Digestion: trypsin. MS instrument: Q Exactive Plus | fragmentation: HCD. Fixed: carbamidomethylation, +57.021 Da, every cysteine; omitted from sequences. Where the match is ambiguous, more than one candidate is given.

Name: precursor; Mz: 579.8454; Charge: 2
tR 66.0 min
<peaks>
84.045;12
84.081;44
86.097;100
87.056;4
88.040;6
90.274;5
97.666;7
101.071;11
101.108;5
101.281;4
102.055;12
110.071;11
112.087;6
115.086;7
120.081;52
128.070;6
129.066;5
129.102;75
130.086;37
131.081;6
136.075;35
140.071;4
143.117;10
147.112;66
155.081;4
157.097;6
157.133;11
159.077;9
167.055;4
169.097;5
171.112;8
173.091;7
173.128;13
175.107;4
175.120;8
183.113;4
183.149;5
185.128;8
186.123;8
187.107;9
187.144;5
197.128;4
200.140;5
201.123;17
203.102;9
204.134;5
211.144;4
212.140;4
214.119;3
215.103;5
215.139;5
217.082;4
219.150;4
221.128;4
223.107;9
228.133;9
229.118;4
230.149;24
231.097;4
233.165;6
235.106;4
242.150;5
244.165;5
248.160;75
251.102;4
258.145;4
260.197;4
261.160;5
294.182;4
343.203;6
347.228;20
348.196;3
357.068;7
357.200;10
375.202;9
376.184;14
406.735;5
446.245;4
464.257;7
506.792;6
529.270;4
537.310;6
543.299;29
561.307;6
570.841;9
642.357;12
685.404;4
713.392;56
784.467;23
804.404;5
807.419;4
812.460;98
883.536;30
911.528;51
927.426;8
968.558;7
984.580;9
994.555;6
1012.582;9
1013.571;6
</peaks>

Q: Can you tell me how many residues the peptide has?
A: 11 residues.

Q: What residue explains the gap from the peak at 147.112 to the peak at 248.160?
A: Between the peaks lies a gap of 101.048, matching threonine (T), for which the residue mass is 101.048.

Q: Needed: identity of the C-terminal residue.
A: Lysine (K).

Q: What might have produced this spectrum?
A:
  SARDVLAVVTK - 99%

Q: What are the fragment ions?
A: 147.11 -> y1, 248.16 -> y2, 347.23 -> y3, 159.08 -> b2, 529.27 -> b5, 642.36 -> b6, 713.39 -> b7, 357.20 -> b7^2, 812.46 -> b8, 406.74 -> b8^2, 911.53 -> b9, 1012.58 -> b10, 506.79 -> b10^2, 129.10 -> y1-H2O, 130.09 -> y1-NH3, 230.15 -> y2-H2O, 348.20 -> b7-H2O^2, 131.08 -> a2, 784.47 -> a8, 883.54 -> a9, 984.58 -> a10, 570.84 -> parent-H2O^2, 143.12 -> int. AV-CO, 157.13 -> int. LA-CO, 171.11 -> int. AV, 173.13 -> int. VT-CO, 183.11 -> int. VT-H2O, 185.13 -> int. LA, 187.11 -> int. DV-CO, 201.12 -> int. VT, 215.10 -> int. DV, 84.08 -> imm(K-NH3), 86.10 -> imm(L/I), 88.04 -> imm(D), 101.11 -> imm(K), 112.09 -> imm(R-NH3)

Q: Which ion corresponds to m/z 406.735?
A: The ion b8^2 gives the peak at m/z 406.735; it corresponds to the first 8 residues (SARDVLAV), charge 2+.

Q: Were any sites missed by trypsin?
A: 1: after R3.

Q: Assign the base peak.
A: Ion: imm(L/I). m/z: 86.097. Corresponds to the immonium ion of leucine or isoleucine.

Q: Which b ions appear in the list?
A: b2, b5, b6, b7, b8, b9 and b10.